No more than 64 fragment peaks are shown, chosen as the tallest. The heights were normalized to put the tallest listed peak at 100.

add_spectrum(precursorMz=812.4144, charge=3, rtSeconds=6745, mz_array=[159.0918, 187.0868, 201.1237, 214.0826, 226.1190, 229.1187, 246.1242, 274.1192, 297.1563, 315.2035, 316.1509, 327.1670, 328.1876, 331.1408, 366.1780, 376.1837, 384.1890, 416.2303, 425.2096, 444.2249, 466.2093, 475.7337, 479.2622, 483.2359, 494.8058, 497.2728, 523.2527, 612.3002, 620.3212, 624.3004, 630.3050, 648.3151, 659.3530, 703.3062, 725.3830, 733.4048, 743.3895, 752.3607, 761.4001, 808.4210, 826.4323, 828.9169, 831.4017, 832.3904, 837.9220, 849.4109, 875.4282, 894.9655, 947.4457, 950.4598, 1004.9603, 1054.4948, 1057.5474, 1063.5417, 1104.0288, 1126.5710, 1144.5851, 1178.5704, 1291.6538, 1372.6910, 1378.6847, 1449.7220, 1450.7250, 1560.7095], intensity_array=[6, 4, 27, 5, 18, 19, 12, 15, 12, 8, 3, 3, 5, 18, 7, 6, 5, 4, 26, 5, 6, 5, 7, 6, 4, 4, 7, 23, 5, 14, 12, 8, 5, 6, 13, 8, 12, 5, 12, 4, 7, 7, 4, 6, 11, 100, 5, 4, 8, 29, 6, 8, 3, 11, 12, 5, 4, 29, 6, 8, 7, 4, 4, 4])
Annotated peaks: 376.1837 y3; 523.2527 y4; 624.3004 y5; 752.3607 y6; 849.4109 y7; 425.2096 y7^2+; 950.4598 y8; 475.7337 y8^2+; 1063.5417 y9; 1178.5704 y10; 1291.6538 y11; 1378.6847 y12; 1449.7220 y13; 837.9220 y15^2+; 274.1192 b2; 331.1408 b3; 444.2249 b4; 648.3151 b6; 761.4001 b7; 1057.5474 b10; 1144.5851 b11; 1372.6910 b13; 831.4017 y7-H2O; 832.3904 y7-NH3; 828.9169 y15-H2O^2+; 483.2359 b5-H2O; 630.3050 b6-H2O; 743.3895 b7-H2O; 1126.5710 b11-H2O; 246.1242 a2; 416.2303 a4; 620.3212 a6; 733.4048 a7; 201.1237 int(SI); 226.1190 int(PQ); 297.1563 int(PQA); 316.1509 int(SID); 327.1670 int(TPQ); 384.1890 int(PQAS); 497.2728 int(PQASI); 612.3002 int(PQASID); 703.3062 int(PQTFND); 159.0918 immonium W; 1450.7250 y13 isotope
Proposed sequence: SWGLGFLPQASIDLTPQTFNDK (99%)
Theoretical neutral mass: 2434.2169 Da
Precursor error: +1.8 ppm
Share of listed intensity explained: 79%
Backbone bonds with an ion: 16 of 21
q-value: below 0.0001
Residues the ladder does not order: S1-W2, G5-F6, P8-Q9, N20-K22
Apparently also in the isolation window: DIVVDPVHGFMYWTDWGTPAK (3+), giving 229.1187 b2; 315.2035 y3; 328.1876 b3; 659.3530 y6; 875.4282 y8

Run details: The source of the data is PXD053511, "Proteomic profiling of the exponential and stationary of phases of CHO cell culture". The sample was sourced from Cricetulus griseus. Sample conditions: strain: CHO-K1GS (non-antibody producing); material: cell pellet; medium: CD FortiCHO with 4 mM L-glutamine; treatment: cycloheximide before harvest; dose: 100 µg/ml for 5 min; time: 96 h (exponential phase). Protease used: trypsin. The peptide ions were fragmented by HCD; the mass spectrometer was Orbitrap Eclipse.